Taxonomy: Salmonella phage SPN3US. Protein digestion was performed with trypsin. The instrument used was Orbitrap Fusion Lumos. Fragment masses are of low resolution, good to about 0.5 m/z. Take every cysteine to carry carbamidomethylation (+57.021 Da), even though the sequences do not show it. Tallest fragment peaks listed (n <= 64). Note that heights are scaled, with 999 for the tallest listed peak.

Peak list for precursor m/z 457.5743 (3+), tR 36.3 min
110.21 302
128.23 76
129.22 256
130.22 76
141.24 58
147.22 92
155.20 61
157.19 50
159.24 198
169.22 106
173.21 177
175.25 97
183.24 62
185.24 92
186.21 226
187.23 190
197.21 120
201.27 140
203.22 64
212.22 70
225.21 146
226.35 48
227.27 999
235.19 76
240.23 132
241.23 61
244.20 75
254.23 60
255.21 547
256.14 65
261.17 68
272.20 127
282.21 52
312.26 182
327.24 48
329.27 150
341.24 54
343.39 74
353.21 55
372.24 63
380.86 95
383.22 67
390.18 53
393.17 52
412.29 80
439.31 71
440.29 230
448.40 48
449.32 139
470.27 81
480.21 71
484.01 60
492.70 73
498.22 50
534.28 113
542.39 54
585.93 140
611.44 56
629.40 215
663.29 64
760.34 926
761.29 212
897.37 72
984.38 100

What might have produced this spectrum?
#1 LSSVSHPEYVPR, 99%

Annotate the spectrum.
110.21 → Imm-H
157.19 → y1-H2O+
173.21 → a2+
175.25 → y1+
186.21 → y3++
201.27 → b2+
254.23 → y2-H2O+
255.21 → y2-NH3+
272.20 → y2+
353.21 → y3-H2O+
380.86 → y6++
440.29 → y7-H2O++
449.32 → y7++
534.28 → y4+
542.39 → y9++
585.93 → y10++
611.44 → b6+
629.40 → y11++
663.29 → y5+
760.34 → y6+
761.29 → y6+ iso1
897.37 → y7+
984.38 → y8+

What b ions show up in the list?
b2 and b6.

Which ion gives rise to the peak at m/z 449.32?
The annotation at m/z 449.32 is y7++, which stands for the last 7 residues (HPEYVPR), charge 2+.

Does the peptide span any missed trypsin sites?
The peptide contains none.